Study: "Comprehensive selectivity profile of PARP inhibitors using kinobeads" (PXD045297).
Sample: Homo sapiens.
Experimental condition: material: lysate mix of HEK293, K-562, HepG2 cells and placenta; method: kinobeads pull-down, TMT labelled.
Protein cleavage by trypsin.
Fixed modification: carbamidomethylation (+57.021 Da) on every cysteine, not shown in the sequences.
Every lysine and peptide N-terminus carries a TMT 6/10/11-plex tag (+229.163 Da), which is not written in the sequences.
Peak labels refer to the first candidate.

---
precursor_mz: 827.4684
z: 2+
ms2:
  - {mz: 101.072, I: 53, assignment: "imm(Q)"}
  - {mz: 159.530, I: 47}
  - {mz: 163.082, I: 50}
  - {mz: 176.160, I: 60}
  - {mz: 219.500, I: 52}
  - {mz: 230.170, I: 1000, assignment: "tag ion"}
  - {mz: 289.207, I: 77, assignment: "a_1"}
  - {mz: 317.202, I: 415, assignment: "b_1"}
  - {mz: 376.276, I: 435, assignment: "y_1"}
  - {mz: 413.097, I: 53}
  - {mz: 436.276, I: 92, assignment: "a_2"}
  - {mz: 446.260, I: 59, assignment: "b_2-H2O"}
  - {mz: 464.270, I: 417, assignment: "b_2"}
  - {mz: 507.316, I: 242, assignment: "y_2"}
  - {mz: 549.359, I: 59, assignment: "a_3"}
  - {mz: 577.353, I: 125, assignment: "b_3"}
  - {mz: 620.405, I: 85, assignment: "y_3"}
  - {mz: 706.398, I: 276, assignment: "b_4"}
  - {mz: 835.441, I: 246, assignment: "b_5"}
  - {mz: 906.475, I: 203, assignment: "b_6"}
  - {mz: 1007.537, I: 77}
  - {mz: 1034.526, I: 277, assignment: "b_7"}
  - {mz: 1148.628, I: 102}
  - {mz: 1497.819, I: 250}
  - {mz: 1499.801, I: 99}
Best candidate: SFLEEAQIMK
ID confidence: very strong
Formula: C69[13C]8H126N14[15N]2O21S | Neutral mass: 1652.922 Da | Peptide ends: one end was not made by the enzyme | Order not fixed by the main ion series: none